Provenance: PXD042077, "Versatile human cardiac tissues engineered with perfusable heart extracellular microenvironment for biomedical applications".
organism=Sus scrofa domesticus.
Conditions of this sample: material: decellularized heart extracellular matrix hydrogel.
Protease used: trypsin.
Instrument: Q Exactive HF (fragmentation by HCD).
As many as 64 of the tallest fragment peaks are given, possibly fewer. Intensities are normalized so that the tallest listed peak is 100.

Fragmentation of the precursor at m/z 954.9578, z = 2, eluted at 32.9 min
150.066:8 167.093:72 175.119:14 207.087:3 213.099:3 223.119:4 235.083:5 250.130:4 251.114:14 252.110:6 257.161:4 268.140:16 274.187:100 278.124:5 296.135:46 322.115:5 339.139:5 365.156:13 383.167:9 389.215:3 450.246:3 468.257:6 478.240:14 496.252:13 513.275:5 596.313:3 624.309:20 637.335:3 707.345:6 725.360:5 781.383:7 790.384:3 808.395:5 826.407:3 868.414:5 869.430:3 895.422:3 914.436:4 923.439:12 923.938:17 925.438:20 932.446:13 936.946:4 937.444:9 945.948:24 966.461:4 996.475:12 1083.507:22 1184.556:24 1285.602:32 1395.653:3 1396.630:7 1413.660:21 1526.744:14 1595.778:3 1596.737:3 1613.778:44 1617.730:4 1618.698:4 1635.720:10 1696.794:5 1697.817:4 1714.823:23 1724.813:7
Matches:
1. [Carbamidomethyl]-HTSLQTTSAGSGSFTDVR, 50%
2. H[Carbamidomethyl]TSLQTTSAGSGSFTDVR, 40%
The fragments leave the site open.
Observed mass: 1907.901 Da
Peak identities, assuming the first:
y2	274.187
a1	167.093
b2	296.135
y16	1613.778
y13	1285.602
p-H2O²⁺	945.948
y12	1184.556
y17	1714.823
y11	1083.507
y14	1413.660
y9	925.438
b5	624.309
a2	268.140
y15	1526.744
y1	175.119
b4-H2O	478.240
b3-H2O	365.156
b4	496.252
y10	996.475
b16	1635.720
b3	383.167
y7	781.383
y14-NH3	1396.630
a4	468.257
y8	868.414
b6	725.360
b2-H2O	278.124
b7-H2O	808.395
b9-H2O	966.461
b16-NH3	1618.698
y2-NH3	257.161
y16-H2O	1595.778
y5	637.335
y16-NH3	1596.737
a5	596.313
y14-H2O	1395.653
b8-H2O	895.422
y3	389.215
b7	826.407